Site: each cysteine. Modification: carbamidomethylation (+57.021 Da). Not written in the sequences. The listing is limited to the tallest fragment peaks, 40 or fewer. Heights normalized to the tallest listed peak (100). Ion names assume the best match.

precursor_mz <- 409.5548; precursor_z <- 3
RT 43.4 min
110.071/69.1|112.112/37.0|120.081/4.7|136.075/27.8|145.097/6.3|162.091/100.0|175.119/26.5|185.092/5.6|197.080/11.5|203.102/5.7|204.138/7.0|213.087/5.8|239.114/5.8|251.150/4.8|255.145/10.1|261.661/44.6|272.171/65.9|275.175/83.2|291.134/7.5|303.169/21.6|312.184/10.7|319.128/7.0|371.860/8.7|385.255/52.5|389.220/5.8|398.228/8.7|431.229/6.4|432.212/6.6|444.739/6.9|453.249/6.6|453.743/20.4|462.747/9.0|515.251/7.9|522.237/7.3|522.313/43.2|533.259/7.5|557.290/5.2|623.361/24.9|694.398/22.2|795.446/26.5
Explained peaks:
m/z 175.12: y1
m/z 272.17: y2
m/z 385.26: y3
m/z 522.31: y4
m/z 261.66: y4++
m/z 623.36: y5
m/z 312.18: y5++
m/z 694.40: y6
m/z 795.45: y7
m/z 398.23: y7++
m/z 462.75: y8++
m/z 303.17: b2
m/z 432.21: b3
m/z 533.26: b4
m/z 255.15: y2-NH3
m/z 389.22: y7-H2O++
m/z 453.74: y8-H2O++
m/z 515.25: b4-H2O
m/z 112.11: a1
m/z 275.18: a2
m/z 239.11: TH internal
m/z 251.15: HL internal
m/z 110.07: H immonium
m/z 136.08: Y immonium
Interpretation: (+26)-IYETATHLPR - 0.85
Modified residues: an acetaldehyde adduct on the N-terminus | Monoisotopic mass: 1225.6455 Da | Share of listed intensity explained: 76% | Bonds covered: 8 of 9

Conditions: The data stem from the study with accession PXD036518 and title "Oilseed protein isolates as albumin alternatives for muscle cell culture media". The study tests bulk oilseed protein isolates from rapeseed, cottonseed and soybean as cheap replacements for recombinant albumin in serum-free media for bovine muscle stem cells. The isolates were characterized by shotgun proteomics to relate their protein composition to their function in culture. Experimental condition: organism: Brassica napus; material: rapeseed protein isolate; extract: alkaline extraction, acid precipitation, soluble at pH 7.2, ultrafiltration 3 kDa. The digestion used trypsin. Instrument: Orbitrap Exploris 480; fragmentation: HCD.